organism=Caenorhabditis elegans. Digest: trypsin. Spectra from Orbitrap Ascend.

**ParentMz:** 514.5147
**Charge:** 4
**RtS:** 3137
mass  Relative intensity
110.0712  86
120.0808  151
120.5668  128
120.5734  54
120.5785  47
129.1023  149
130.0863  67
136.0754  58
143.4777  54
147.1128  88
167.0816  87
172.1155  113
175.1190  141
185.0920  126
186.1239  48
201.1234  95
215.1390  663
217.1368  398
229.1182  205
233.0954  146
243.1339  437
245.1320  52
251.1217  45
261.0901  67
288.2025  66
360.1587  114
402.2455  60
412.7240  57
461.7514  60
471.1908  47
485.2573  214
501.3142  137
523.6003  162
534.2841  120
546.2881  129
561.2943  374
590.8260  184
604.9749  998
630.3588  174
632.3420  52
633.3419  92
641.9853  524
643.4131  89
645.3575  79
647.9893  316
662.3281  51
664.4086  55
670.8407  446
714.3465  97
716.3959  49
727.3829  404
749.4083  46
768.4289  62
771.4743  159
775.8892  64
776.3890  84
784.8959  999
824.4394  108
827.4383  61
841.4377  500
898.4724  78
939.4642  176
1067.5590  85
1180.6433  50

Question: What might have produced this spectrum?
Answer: IEMLDLC(+57.02)LKDH(+57.02)EVNIR (fairly confident)

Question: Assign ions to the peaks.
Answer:
imm H 110.07
y1 175.12
internal LD-CO 201.12
a2 215.14
internal ML-CO 217.14
internal LD 229.12
internal EM-CO 233.10
b2 243.13
internal ML 245.13
internal EM 261.09
y2 288.20
internal MLD 360.16
y3 402.25
y6(2+) 412.72
y11(3+) 485.26
y4 501.31
y12(3+) 523.60
y8(2+) 534.28
y13(3+) 561.29
y9(2+) 590.83
y14(3+) 604.97
y5 630.36
y15(3+) 647.99
y10-NH3(2+) 662.33
y10(2+) 670.84
y11(2+) 727.38
y12-H2O(2+) 775.89
y12-NH3(2+) 776.39
y12(2+) 784.90
y6 824.44
y13(2+) 841.44
y7 939.46
y8 1067.56
y9 1180.64

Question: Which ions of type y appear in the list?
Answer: y1, y2, y3, y4, y5, y6, y7, y8, y9, y10, y11, y12, y13, y14 and y15.

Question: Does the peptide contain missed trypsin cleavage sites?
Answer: n = 1; after K9.

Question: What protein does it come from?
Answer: Condensin complex subunit capg-1 (capg-1, G5EFJ4), residues 341 to 356.